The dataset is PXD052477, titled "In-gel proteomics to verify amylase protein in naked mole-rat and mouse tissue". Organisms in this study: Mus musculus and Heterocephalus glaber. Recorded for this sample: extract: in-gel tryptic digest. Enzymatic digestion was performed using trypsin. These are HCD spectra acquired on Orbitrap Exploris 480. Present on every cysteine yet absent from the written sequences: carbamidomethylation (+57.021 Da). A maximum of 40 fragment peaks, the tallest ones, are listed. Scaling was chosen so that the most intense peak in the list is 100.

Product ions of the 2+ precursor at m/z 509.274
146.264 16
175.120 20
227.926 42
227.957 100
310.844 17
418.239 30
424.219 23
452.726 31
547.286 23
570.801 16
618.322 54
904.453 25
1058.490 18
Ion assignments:
- y1, 175.120
- y3, 418.239
- y7 2+, 424.219
- y8 2+, 452.726
- y4, 547.286
- y5, 618.322
- y8, 904.453
Match: LGTQAEKDR
Confidence: high, 99%
PTMs: none
Formula: C41H72N14O16
Matched intensity: 50%
Bond coverage: 6 of 8
Neutral mass: 1016.533 Da
Stretches of unproven order: T3-Q4, K7-D8